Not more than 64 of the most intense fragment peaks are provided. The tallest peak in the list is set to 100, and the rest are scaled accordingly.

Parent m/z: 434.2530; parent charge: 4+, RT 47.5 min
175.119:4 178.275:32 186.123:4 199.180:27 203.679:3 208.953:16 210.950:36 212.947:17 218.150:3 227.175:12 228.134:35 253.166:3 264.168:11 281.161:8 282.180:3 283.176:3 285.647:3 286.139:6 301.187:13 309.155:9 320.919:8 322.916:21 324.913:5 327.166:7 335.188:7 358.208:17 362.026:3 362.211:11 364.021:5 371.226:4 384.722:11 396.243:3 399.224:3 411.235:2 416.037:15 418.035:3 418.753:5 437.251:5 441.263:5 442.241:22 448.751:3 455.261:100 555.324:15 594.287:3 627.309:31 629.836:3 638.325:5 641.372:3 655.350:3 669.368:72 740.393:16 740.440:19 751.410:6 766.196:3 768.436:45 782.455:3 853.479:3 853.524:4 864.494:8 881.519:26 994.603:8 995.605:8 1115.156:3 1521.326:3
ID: LRGDINVLLLGDPGT(-h2o)AK [0.45]; IRGDINVLLLGDPGT(-h2o)AK [0.45]
Neutral mass: 1732.983 Da
Assignments under the best match:
175.119 4 none
178.275 32 none
186.123 4 none
199.180 27 internal LL-CO
203.679 3 none
208.953 16 none
210.950 36 none
212.947 17 none
218.150 3 y2
227.175 12 internal LL
228.134 35 y5++
253.166 3 b2-NH3
264.168 11 none
281.161 8 none
282.180 3 none
283.176 3 y3-H2O
285.647 3 y6++
286.139 6 internal GDI
301.187 13 y3
309.155 9 internal PGT(-h2o)A
320.919 8 none
322.916 21 none
324.913 5 none
327.166 7 none
335.188 7 b6++
358.208 17 y4
362.026 3 none
362.211 11 none
364.021 5 none
371.226 4 none
384.722 11 b7++
396.243 3 none
399.224 3 internal LLGD
411.235 2 none
416.037 15 none
418.035 3 none
418.753 5 none
437.251 5 y5-H2O
441.263 5 b8++
442.241 22 b4
448.751 3 none
455.261 100 y5
555.324 15 b5
594.287 3 none
627.309 31 y7
629.836 3 none
638.325 5 none
641.372 3 a6
655.350 3 none
669.368 72 b6
740.393 16 y8
740.440 19 a7
751.410 6 b7-NH3
766.196 3 none
768.436 45 b7
782.455 3 none
853.479 3 y9
853.524 4 a8
864.494 8 b8-NH3
881.519 26 b8
994.603 8 b9
995.605 8 b9 M+1
1115.156 3 none
1521.326 3 none

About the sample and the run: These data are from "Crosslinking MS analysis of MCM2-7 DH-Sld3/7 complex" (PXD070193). Taxonomy: Saccharomyces cerevisiae. Recorded for this sample: run type: fraction series; material: purified MCM2-7 double hexamer-Sld3/Sld7 protein complex; treatment: BS3 crosslinking; dose: 5 mM BS3; extract: tryptic peptides, size exclusion enriched crosslinked peptides; fraction: SEC fraction 9. Protease: trypsin. Run on Orbitrap Fusion Lumos.